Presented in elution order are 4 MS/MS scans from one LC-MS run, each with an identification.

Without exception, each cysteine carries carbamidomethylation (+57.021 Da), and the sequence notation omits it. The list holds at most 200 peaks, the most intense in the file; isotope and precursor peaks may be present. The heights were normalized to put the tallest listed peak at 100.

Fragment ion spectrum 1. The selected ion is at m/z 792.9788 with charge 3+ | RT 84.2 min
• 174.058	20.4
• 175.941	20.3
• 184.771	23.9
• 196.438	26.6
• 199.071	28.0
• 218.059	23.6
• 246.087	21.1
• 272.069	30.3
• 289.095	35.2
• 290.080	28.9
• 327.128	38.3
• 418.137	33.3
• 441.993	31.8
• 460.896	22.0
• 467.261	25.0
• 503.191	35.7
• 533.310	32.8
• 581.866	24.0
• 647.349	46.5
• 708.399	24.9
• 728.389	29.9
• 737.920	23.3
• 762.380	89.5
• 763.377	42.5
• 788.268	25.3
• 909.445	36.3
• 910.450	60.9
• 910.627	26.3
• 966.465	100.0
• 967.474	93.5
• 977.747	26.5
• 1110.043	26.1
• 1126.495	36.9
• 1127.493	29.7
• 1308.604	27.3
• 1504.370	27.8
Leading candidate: AGCECLNESDDCGFDNCLIK - 90%
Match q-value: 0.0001
Identified fragments: y_4 533.310, y_5 647.349, y_6 762.380, y_7 909.445, y_8 966.465, y_9 1126.495, b_3 289.095, b_4 418.137, b_7-NH3 788.268, int(DNCL) 503.191, y_6 13C 763.377, y_8 13C 967.474, y_9 13C 1127.493

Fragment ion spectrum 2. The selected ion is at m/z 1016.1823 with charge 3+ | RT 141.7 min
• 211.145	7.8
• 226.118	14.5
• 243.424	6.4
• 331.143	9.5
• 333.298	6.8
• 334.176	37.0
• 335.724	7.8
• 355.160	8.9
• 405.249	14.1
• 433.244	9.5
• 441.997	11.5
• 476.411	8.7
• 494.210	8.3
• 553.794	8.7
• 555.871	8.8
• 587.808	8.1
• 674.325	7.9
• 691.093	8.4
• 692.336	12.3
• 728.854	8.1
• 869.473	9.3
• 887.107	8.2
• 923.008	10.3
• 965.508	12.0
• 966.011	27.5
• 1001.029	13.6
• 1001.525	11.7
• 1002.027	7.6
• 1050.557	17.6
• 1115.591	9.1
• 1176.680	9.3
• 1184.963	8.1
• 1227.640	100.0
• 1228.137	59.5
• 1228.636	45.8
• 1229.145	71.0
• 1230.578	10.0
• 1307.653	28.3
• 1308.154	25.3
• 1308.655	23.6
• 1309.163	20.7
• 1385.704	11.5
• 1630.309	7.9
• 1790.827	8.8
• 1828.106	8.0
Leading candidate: LGYVCPQEVAPQLQQFIRPWCTSLR - 90%
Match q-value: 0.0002
Identified fragments: y_15++ 965.508, y_16++ 1001.029, y_17++ 1050.557, y_20++ 1227.640, y_21++ 1307.653, b_3 334.176, b_4 433.244, a_4 405.249, int(PQ) 226.118, int(PQE) 355.160, y_15++ 13C 966.011, y_16++ 13C 1001.525, y_16++ 13C2 1002.027, y_20++ 13C 1228.137, y_20++ 13C2 1228.636, y_20++ 13C3 1229.145, y_21++ 13C 1308.154, y_21++ 13C2 1308.655, y_21++ 13C3 1309.163

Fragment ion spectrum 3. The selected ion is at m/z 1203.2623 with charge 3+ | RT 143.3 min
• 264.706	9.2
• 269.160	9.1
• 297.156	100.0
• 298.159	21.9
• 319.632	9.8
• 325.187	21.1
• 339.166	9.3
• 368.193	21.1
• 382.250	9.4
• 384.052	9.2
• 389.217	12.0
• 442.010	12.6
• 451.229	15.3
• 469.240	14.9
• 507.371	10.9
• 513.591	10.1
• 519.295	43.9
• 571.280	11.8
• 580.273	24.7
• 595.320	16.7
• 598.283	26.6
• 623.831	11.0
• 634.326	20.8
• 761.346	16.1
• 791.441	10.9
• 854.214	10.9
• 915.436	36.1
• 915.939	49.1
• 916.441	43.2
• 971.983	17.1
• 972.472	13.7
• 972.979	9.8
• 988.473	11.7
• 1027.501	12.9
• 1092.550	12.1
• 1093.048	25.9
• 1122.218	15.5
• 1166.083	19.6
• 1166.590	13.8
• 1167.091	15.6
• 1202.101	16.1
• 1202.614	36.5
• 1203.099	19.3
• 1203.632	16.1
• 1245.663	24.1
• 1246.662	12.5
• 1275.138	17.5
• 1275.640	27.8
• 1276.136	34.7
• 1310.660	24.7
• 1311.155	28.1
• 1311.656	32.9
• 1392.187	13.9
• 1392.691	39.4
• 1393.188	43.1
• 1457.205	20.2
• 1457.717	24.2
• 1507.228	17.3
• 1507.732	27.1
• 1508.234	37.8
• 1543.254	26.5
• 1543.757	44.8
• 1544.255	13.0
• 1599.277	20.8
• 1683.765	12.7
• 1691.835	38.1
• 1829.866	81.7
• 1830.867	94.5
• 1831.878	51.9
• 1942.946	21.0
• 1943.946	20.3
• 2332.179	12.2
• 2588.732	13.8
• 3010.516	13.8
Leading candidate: NLPAQATEYAFAFIQIPQDEDARADVVDCIVK - 90%
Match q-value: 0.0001
Identified fragments: y_4 519.295, y_5 634.326, y_11 1245.663, y_16 1829.866, y_16++ 915.436, y_17 1942.946, y_17++ 971.983, y_19++ 1092.550, y_20++ 1166.083, y_22++ 1275.138, y_23++ 1310.660, y_24++ 1392.187, y_26++ 1507.228, b_3 325.187, b_6 595.320, b_9 988.473, y_18-NH3++ 1027.501, int(PAQ) 297.156, int(PAQA) 368.193, int(FIQ) 389.217, int(PAQAT) 469.240, int(PAQATE) 598.283, int(PAQ) 13C 298.159, y_16++ 13C 915.939, y_16++ 13C2 916.441, y_19++ 13C 1093.048, y_20++ 13C 1166.590, y_20++ 13C2 1167.091, y_11 13C 1246.662, y_22++ 13C 1275.640, y_22++ 13C2 1276.136, y_23++ 13C 1311.155, y_23++ 13C2 1311.656, y_24++ 13C 1392.691, y_24++ 13C2 1393.188, y_26++ 13C 1507.732, y_26++ 13C2 1508.234, y_16 13C 1830.867, y_16 13C2 1831.878, y_17 13C 1943.946

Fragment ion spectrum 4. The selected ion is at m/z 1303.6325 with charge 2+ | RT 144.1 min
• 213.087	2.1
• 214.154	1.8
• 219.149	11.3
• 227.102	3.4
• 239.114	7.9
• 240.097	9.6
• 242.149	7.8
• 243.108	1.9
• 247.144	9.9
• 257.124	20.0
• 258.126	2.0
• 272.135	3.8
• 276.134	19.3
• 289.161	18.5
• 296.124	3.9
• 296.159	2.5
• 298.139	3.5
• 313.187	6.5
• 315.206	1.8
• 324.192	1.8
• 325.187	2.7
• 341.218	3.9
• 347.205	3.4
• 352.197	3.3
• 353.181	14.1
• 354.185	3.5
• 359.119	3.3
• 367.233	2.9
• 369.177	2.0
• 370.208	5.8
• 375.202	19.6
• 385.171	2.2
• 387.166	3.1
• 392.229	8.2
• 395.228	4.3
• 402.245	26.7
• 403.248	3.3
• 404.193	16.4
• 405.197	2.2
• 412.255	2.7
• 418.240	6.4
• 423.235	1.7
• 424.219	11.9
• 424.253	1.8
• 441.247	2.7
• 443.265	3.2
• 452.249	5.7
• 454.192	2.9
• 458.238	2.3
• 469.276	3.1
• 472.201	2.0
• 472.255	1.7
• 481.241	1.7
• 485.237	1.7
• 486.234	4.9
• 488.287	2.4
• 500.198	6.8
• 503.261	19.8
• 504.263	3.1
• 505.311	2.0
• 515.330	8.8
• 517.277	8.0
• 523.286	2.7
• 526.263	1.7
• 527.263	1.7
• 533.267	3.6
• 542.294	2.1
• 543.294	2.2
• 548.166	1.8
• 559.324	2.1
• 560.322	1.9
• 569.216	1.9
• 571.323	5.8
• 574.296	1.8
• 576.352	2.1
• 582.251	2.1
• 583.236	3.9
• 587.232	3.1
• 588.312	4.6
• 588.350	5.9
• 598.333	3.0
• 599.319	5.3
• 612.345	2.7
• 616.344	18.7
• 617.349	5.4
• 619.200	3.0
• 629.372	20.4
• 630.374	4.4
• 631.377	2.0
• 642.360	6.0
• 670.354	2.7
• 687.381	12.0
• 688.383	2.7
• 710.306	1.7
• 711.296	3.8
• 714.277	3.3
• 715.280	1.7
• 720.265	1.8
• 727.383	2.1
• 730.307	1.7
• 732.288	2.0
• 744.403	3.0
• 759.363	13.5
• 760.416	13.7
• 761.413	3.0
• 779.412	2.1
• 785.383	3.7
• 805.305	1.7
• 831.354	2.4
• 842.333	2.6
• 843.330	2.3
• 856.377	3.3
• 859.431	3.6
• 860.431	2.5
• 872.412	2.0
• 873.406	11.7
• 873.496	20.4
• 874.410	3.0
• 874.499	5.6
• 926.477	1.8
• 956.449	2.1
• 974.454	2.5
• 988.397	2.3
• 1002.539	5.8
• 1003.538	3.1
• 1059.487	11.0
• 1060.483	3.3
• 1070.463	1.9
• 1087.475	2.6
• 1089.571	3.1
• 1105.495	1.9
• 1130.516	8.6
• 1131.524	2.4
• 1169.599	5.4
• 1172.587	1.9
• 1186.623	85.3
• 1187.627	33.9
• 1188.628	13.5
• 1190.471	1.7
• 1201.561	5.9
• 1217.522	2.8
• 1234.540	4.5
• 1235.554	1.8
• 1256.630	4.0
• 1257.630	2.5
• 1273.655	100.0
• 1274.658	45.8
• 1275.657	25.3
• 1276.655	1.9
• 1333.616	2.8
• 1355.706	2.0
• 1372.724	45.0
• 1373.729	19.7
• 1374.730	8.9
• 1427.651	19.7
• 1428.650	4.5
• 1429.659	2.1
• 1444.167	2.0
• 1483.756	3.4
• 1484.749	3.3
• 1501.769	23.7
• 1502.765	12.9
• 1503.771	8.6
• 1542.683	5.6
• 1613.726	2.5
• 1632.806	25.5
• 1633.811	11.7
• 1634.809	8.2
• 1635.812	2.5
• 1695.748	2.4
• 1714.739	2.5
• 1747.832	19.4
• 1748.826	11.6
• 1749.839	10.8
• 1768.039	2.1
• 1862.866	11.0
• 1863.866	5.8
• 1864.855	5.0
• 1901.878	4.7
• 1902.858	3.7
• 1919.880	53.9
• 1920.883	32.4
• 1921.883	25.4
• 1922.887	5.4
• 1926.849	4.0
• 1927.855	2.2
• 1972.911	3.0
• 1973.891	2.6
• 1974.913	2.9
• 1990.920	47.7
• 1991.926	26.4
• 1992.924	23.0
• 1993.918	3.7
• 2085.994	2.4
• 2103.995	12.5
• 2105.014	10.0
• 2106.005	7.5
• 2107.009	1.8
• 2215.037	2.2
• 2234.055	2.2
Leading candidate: VFQQLAGDDMEVSPSELMNILNR - 99%
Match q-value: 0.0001
Identified fragments: y_2 289.161, y_3 402.245, y_4 515.330, y_5 629.372, y_6 760.416, y_7 873.496, y_8 1002.539, y_9 1089.571, y_10 1186.623, y_11 1273.655, y_12 1372.724, y_13 1501.769, y_14 1632.806, y_15 1747.832, y_16 1862.866, y_17 1919.880, y_18 1990.920, y_19 2103.995, b_2 247.144, b_3 375.202, b_4 503.261, b_5 616.344, b_6 687.381, b_7 744.403, b_8 859.431, b_9 974.454, b_10 1105.495, b_11 1234.540, b_12 1333.616, y_2-NH3 272.135, y_5-NH3 612.345, y_10-NH3 1169.599, y_11-NH3 1256.630, y_12-NH3 1355.706, y_13-H2O 1483.756, y_17-H2O 1901.878, y_17-NH3 1902.858, y_18-H2O 1972.911, y_19-H2O 2085.994, y_20-NH3 2215.037, b_4-NH3 486.234, b_5-H2O 598.333, b_5-NH3 599.319, b_6-NH3 670.354, b_7-NH3 727.383, b_9-H2O 956.449, b_11-NH3 1217.522, a_2 219.149, a_3 347.205, a_5 588.350, int(QL-CO) 214.154, int(QL) 242.149, int(QQ) 257.124, int(FQ) 276.134, int(QLA) 313.187, int(NIL) 341.218, int(AGDD) 359.119, int(QQL) 370.208, int(FQQ) 404.193, int(QQLA) 441.247, int(LMNI) 472.255, int(FQQL) 517.277, int(QQ) 13C 258.126, y_3 13C 403.248, int(FQQ) 13C 405.197, b_4 13C 504.263, b_5 13C 617.349, y_5 13C 630.374, y_5 13C2 631.377, b_6 13C 688.383, y_6 13C 761.413, b_8 13C 860.431, y_7 13C 874.499, y_8 13C 1003.538, y_10 13C 1187.627, y_10 13C2 1188.628, y_11-NH3 13C 1257.630, y_11 13C 1274.658, y_11 13C2 1275.657, y_11 13C3 1276.655, y_12 13C 1373.729, y_12 13C2 1374.730, y_13-H2O 13C 1484.749, y_13 13C 1502.765, y_13 13C2 1503.771, y_14 13C 1633.811, y_14 13C2 1634.809, y_14 13C3 1635.812, y_15 13C 1748.826, y_15 13C2 1749.839, y_16 13C 1863.866, y_16 13C2 1864.855, y_17 13C 1920.883, y_17 13C2 1921.883, y_17 13C3 1922.887, y_18 13C 1991.926, y_18 13C2 1992.924, y_18 13C3 1993.918, y_19 13C 2105.014, y_19 13C2 2106.005, y_19 13C3 2107.009

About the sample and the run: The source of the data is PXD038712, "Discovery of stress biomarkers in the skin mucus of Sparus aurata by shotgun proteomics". This one is from Sparus aurata. The sample: material: skin mucus; treatment: hypoxia. The protein sample was treated with trypsin for digestion. Mass spectrometer: Q Exactive.